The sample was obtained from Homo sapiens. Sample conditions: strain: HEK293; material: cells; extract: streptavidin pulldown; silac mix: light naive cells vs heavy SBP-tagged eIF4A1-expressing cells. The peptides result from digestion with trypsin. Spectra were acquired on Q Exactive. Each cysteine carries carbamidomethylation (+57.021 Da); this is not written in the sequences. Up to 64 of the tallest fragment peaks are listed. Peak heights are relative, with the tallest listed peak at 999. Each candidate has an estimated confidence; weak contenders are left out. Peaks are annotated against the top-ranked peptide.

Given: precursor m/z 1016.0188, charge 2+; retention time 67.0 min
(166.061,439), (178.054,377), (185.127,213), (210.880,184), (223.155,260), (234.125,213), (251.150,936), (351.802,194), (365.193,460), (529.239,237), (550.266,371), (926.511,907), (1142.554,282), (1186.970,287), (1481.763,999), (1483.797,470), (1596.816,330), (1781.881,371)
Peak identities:
185.127,y1+ +R[+10.0083]
926.511,y8+
1481.763,y13+
251.150,b2+ +IH
365.193,b3+ +N
223.155,a2+
Candidate peptides: {"IHNANPELTDGQIQAMLR[+10.0083]": "fairly confident, 90%"}
Molecular formula: C79[13C]6H141N23[15N]4O28S; Precursor mass error: -0.6 ppm; Share of listed intensity explained: 50%; Backbone bonds with an ion: 5 of 17; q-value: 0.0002; Source protein: Acetyl-CoA carboxylase 1 (ACACA, Q13085); Taxon: Homo sapiens; Order not fixed by the main ion series: I1-H2, A4-N5, P6-D10, G11-L17